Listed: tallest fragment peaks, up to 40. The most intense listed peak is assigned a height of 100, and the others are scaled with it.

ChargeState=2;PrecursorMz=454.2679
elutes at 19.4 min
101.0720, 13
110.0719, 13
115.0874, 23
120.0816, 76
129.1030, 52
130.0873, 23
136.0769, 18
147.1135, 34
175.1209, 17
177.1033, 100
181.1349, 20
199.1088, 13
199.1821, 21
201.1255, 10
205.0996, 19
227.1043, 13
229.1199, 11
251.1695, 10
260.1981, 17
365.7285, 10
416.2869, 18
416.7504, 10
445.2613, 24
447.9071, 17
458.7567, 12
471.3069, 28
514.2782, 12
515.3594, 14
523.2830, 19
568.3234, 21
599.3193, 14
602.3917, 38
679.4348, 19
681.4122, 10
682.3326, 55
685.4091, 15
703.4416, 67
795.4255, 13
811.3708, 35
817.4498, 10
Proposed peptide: GFTSVGVIK (99%)
Modified residues: none
Elemental formula: C42H70N10O12
Bonds covered: 6 of 8
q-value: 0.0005
Protein: Glutamine amidotransferase class-I (DEACI_1369, A0A8S0WXM1)
Measured neutral mass: 906.521 Da
Ions assigned:
147.1135 → y1
260.1981 → y2
416.2869 → y4
515.3594 → y5
602.3917 → y6
703.4416 → y7
205.0996 → b2
129.1030 → y1-H2O
130.0873 → y1-NH3
416.7504 → y8-H2O^2
177.1033 → a2
445.2613 → p-H2O^2
120.0816 → imm(F)

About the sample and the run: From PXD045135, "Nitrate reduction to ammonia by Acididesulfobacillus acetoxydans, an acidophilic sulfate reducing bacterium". The sample analysed here came from Acididesulfobacillus acetoxydans. Enzymatic digestion was performed using trypsin. Recorded with HCD fragmentation (instrument: Orbitrap Exploris 480).